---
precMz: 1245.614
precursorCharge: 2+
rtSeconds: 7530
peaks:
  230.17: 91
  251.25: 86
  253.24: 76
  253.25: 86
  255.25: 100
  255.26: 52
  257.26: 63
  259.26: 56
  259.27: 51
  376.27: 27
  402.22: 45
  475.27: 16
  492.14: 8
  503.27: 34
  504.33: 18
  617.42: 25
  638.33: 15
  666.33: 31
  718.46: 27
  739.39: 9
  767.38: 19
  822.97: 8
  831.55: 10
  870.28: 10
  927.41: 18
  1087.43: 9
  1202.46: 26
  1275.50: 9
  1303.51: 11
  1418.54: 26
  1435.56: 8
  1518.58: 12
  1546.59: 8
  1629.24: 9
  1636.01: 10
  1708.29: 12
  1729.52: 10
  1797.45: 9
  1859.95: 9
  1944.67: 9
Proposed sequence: (+229.16)-GDTYTC(+57.02)C(+57.02)DTDQLITIQK(+229.16)
Confidence: 99%
Mods: a TMT 6/10/11-plex tag on the N-terminus, carbamidomethylation on C6, carbamidomethylation on C7 and a TMT 6/10/11-plex tag on K17
Intensity explained: 40%
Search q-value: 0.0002
Species: Mytilus galloprovincialis
Order taken from the database: G1-D2
Interpreted peaks:
376.27 y1
504.33 y2
617.42 y3
718.46 y4
831.55 y5
402.22 b2
503.27 b3
666.33 b4
767.38 b5
927.41 b6
1087.43 b7
1202.46 b8
1303.51 b9
1418.54 b10
1546.59 b11
475.27 a3
638.33 a4
492.14 int(C(+57.02)DTD)
230.17 tag ion

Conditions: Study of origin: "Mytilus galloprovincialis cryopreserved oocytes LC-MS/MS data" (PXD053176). The sample was taken from Mytilus galloprovincialis. The sample: material: oocytes; multiplexed conditions: seawater control, DMSO 1.5 M, ethylene glycol 1.5 M, each cryoprotectant with flash freezing or monitored slow freezing; fraction: 3. Protease used: trypsin. The mass spectrometer used for acquisition was LTQ Orbitrap Elite.